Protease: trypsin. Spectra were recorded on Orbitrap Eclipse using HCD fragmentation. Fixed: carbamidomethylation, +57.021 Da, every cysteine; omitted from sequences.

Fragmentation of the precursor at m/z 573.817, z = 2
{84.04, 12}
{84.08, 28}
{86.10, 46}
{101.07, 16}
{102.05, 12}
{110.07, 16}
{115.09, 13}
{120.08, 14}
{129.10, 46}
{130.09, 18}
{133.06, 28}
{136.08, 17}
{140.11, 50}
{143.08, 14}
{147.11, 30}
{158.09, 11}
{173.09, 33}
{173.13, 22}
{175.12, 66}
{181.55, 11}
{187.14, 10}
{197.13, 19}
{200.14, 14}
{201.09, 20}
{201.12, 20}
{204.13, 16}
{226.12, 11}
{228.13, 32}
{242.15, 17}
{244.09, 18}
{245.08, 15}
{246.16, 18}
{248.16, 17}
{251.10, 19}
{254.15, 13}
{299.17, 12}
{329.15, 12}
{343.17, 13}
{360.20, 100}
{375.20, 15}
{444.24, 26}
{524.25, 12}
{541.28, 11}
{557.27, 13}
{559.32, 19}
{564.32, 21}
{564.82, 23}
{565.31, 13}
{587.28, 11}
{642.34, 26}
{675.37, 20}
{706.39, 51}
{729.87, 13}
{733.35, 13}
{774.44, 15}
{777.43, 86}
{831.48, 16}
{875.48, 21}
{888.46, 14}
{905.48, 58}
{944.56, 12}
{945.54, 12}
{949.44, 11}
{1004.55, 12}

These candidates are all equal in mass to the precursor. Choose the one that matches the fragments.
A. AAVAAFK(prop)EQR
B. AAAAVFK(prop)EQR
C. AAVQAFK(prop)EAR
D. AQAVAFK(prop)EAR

Selected: C, AAVQAFK(prop)EAR.

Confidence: 0.90
Ion assignments:
ion	m/z
immonium E-H2O	84.04
immonium Q	101.07
immonium E	102.05
a2	115.09
immonium F	120.08
b2	143.08
y1-NH3	158.09
y1	175.12
b3	242.15
y2	246.16
int(AVQ)	299.17
y3	375.20
y7-H2O(2+)	444.24
y4	559.32
y5	706.39
y6	777.43
y7-NH3	888.46
y7	905.48
y8	1004.55